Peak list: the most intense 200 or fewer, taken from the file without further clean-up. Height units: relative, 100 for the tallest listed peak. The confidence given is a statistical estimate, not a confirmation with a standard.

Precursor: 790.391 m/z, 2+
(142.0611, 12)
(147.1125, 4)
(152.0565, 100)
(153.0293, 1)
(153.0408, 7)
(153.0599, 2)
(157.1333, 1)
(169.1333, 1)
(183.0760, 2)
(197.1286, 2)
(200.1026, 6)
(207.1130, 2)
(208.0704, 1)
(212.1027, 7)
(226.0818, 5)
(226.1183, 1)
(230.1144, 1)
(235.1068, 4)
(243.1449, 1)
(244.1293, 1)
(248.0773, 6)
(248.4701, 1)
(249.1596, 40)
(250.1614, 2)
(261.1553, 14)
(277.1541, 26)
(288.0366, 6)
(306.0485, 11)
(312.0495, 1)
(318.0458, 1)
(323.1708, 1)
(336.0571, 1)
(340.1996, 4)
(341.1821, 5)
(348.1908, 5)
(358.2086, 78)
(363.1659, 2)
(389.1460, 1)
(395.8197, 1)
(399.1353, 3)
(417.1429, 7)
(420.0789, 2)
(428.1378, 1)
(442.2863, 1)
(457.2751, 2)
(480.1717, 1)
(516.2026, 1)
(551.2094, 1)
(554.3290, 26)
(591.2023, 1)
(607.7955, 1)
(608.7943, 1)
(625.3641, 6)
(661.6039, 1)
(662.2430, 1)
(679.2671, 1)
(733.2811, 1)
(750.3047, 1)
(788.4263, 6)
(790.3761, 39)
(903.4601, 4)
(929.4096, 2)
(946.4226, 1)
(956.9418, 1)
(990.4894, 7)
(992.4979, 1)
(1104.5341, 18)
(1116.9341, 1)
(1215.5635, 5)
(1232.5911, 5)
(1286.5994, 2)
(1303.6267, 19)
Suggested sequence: IYAQNSDYAPVPNK
Probability correct: 99%
Could also be: n/a
Modifications: none; Formula: C71H106N18O23; Calculated monoisotopic mass: 1578.7678 Da; Backbone bonds with an ion: 12 of 13; Source protein: THO complex subunit 2 (thoc-2, Q18033); Position in protein: 1149-1162; Observed mass: 1578.767 Da; Stretches of unproven order: I1-Y2
What each peak is: [(147.1125, "y1"), (261.1553, "y2"), (358.2086, "y3"), (457.2751, "y4"), (554.3290, "y5"), (625.3641, "y6"), (788.4263, "y7"), (903.4601, "y8"), (990.4894, "y9"), (1104.5341, "y10"), (1232.5911, "y11"), (1303.6267, "y12"), (277.1541, "b2"), (348.1908, "b3"), (243.1449, "y2-H2O"), (244.1293, "y2-NH3"), (340.1996, "y3-H2O"), (341.1821, "y3-NH3"), (1215.5635, "y11-NH3"), (607.7955, "y11-H2O(2+)"), (1286.5994, "y12-NH3"), (249.1596, "a2"), (169.1333, "internal PV-CO"), (197.1286, "internal PV"), (200.1026, "internal AQ"), (207.1130, "internal YA-CO"), (212.1027, "internal PN"), (235.1068, "internal YA"), (363.1659, "internal YAQ"), (480.1717, "internal NSDY"), (250.1614, "a2 isotope")]

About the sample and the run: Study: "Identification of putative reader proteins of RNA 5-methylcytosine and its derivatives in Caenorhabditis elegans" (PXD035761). Source organism: Caenorhabditis elegans. Recorded for this sample: material: whole worm lysate, RNA bait pulldown; time: gravid adult; medium: NGM plates with E. coli HB101. Digested with trypsin. Run on Q Exactive. Multiply charged fragments may be listed at their singly charged m/z, since the data were charge-deconvoluted.